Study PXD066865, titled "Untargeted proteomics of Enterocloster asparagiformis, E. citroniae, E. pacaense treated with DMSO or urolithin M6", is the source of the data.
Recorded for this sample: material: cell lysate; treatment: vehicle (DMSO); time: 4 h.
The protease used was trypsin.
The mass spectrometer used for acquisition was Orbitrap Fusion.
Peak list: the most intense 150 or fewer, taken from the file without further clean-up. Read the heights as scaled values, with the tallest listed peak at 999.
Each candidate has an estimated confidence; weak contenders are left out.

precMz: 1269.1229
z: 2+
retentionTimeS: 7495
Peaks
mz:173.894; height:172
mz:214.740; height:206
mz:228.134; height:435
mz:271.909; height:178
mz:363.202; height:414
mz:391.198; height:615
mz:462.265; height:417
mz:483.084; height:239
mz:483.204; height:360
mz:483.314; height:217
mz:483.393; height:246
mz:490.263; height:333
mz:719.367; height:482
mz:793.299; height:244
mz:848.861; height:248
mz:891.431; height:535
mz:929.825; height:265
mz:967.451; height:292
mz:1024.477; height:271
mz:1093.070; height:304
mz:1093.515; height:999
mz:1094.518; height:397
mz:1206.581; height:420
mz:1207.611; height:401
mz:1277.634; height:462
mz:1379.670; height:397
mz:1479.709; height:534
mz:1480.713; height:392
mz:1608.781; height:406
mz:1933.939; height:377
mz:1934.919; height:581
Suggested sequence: GVAYVNPDIETTAITTGDWADTVK
Certainty: fairly high, 90%
Mods: none
Backbone bonds with an ion: 11 of 23
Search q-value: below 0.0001
Protein match: Basic membrane protein (CLOSTASPAR_04520, C0D5H4)
Precursor neutral mass: 2536.231 Da
Ions assigned: {"228.134": "b3", "363.202": "a4", "391.198": "b4", "490.263": "b5", "719.367": "y6", "891.431": "y8", "1024.477": "y19^2", "1093.515": "y10", "1094.518": "y10 13C", "1206.581": "y11", "1277.634": "y12", "1479.709": "y14", "1480.713": "y14 13C", "1608.781": "y15", "1933.939": "y18"}